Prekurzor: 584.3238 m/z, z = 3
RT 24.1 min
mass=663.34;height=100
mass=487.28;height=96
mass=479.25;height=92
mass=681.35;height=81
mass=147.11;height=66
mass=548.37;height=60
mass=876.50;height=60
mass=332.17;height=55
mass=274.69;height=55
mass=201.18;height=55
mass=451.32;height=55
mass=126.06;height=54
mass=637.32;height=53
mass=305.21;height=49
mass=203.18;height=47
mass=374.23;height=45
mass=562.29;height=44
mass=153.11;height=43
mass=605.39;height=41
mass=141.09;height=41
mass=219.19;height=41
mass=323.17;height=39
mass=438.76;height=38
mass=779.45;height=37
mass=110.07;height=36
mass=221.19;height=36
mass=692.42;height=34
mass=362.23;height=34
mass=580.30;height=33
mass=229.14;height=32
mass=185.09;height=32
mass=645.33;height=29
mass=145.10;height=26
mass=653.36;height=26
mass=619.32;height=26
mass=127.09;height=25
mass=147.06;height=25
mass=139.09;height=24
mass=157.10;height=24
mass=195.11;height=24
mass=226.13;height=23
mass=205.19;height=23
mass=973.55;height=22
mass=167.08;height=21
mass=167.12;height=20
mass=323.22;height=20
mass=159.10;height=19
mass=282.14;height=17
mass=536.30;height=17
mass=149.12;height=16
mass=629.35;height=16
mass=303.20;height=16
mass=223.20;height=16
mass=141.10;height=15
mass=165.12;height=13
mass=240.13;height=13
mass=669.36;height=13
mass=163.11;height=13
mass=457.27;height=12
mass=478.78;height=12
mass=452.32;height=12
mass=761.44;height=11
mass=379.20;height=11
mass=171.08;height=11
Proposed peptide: [+304.2054]-C[+71.0371]TTPPPSSGPK[+304.2054] [90%]
Modified residues: an iTRAQ 8-plex tag on the N-terminus, propionamide on C1 and an iTRAQ 8-plex tag on K11 | Monoisotopic mass: 1749.9545 Da | Intensity explained: 50% | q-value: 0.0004 | Source protein: Plasminogen (PLG, A0A452E7A0) | Residues: 269-279 | Organism: Capra hircus | Neutral mass: 1749.950 Da
Fragment ions:
  157.10 int. PS-CO
  167.08 int. PS-H2O
  167.12 int. PP-CO
  185.09 int. PS
  195.11 int. PP
  274.69 y2++
  282.14 int. PPS
  303.20 y3++
  305.21 whole tag
  379.20 int. PPPS
  438.76 y6++
  451.32 y1
  479.25 b1
  487.28 y7++
  548.37 y2
  562.29 b2-H2O
  580.30 b2
  605.39 y3
  653.36 a3
  663.34 b3-H2O
  681.35 b3
  692.42 y4
  761.44 y5-H2O
  779.45 y5
  876.50 y6
  973.55 y7

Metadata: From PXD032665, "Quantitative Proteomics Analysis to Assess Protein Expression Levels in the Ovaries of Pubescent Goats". Sample origin: Capra hircus. The sample: strain: Anhui white goat; material: ovary; itraq mix: prepubertal and pubertal ovaries. Digest: trypsin. Run on Q Exactive HF.